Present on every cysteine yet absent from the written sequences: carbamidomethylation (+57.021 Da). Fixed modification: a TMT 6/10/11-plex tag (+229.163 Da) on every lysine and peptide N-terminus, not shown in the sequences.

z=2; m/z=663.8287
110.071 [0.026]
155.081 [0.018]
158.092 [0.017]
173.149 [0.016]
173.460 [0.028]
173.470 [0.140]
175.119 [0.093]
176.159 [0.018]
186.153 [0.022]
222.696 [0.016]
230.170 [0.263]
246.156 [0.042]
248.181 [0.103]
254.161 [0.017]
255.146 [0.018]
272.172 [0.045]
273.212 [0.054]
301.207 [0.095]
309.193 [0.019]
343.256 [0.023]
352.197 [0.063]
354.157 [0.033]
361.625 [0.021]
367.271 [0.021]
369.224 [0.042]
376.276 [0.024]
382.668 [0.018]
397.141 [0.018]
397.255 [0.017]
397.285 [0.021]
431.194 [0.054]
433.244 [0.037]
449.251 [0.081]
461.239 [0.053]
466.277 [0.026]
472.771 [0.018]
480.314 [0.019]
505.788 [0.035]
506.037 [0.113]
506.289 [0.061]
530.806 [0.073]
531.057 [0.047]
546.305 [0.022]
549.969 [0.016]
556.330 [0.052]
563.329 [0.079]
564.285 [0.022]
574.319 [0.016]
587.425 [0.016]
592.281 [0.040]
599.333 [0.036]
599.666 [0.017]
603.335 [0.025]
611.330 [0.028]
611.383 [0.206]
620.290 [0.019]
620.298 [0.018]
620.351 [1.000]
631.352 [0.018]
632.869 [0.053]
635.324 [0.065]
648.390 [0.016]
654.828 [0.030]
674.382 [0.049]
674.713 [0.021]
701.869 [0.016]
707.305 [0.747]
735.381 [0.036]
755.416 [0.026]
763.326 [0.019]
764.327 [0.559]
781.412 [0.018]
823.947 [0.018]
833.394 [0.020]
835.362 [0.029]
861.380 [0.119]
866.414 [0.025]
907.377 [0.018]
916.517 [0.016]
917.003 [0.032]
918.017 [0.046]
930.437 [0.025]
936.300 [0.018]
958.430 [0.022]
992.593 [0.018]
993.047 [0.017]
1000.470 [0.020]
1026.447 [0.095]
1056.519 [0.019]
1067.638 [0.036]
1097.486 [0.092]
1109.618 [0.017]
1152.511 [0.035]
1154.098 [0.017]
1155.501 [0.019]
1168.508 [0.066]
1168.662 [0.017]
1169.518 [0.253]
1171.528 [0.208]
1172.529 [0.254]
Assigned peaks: 175.119 y1 | 272.172 y2 | 369.224 y3 | 466.277 y4 | 563.329 y5 | 620.351 y6 | 735.381 y7 | 866.414 y8 | 1026.447 y9 | 301.207 b1 | 461.239 b2 | 592.281 b3 | 707.305 b4 | 764.327 b5 | 861.380 b6 | 958.430 b7 | 158.092 y1-NH3 | 254.161 y2-H2O | 255.146 y2-NH3 | 352.197 y3-NH3 | 449.251 y4-NH3 | 546.305 y5-NH3 | 273.212 a1 | 433.244 a2 | 564.285 a3 | 930.437 a7 | 654.828 precursor-H2O^2 | 155.081 internal GP | 230.170 intact tag
Proposed sequence: ACMDGPPPPR
Match probability: 99%
Mods: only the fixed ones | Precursor mass error: +0.4 ppm | Intensity explained: 55% | Cleavages seen: 9 of 9 | From protein: Small ribosomal subunit protein mS37 (CTHT_0019770, G0S359) | Location: 58-67 | Organism: Chaetomium thermophilum

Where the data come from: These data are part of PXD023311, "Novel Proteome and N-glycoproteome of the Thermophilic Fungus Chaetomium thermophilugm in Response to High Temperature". The analysed material came from Thermochaetoides thermophila. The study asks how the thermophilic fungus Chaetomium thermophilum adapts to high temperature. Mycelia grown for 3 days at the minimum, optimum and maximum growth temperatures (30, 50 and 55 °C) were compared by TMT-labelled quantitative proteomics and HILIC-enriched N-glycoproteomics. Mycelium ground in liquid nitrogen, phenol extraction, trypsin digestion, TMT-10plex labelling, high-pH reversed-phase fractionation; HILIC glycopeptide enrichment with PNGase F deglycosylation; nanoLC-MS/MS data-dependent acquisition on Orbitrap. Conditions of this sample: strain: CGMCC 3.17990; material: mycelium; medium: CCM medium; time: 3 days growth; temperature: 30, 50 and 55 °C mixed in one TMT set; fraction: 15. Proteins were subjected to digestion with trypsin. Note that the data were acquired on Q Exactive Plus with HCD fragmentation.